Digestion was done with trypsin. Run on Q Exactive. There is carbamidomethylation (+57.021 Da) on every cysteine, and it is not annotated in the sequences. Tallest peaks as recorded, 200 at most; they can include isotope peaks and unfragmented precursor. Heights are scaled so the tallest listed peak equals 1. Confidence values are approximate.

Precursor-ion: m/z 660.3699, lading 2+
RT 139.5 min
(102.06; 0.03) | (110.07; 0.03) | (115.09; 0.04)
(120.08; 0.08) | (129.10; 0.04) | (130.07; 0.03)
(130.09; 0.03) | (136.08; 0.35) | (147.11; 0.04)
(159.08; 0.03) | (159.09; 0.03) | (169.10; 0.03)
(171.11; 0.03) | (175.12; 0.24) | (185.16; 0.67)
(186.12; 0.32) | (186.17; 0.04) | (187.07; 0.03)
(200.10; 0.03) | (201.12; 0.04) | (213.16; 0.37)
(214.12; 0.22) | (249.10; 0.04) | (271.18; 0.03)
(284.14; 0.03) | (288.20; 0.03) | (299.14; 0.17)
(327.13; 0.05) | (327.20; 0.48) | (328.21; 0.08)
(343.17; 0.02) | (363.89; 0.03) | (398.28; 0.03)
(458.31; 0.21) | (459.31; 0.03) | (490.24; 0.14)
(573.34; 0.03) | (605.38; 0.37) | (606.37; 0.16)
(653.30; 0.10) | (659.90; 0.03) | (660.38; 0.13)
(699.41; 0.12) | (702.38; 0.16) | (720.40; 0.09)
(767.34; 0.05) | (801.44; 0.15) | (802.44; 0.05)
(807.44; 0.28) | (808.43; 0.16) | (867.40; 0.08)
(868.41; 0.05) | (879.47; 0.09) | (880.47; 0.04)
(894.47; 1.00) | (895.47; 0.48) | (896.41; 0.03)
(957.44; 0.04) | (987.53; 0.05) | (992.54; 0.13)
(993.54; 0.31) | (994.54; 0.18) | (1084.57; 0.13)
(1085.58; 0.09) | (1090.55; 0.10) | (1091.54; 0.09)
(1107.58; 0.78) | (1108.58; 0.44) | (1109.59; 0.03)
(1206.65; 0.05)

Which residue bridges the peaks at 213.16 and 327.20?
That is a gap of 114.04, so it matches asparagine (N) (residue mass 114.04).

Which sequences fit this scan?
IVNVSSDFGLLR 99%

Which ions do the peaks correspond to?
y1+	175.12
y2+	288.20
y4+	458.31
y5+	605.38
y6+	720.40
y7+	807.44
y8+	894.47
y9+	993.54
y10+	1107.58
y11+	1206.65
b2+	213.16
b3+	327.20
y2-NH3+	271.18
y10-NH3+	1090.55
a2+	185.16
int(GL)	171.11
int(VN-CO)	186.12
int(VN)	214.12
Imm-F	120.08
a2+ 13C	186.17
b3+ 13C	328.21
y4+ 13C	459.31
y5+ 13C	606.37
y7+ 13C	808.43
y8+ 13C	895.47
y9+ 13C	994.54
y10+ 13C	1108.58
y10+ 13C2	1109.59

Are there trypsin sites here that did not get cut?
The peptide contains none.

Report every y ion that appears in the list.
y1, y2, y4, y5, y6, y7, y8, y9, y10 and y11.

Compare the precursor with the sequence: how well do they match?
Error in ppm: +0.6 (calculated m/z 660.3695).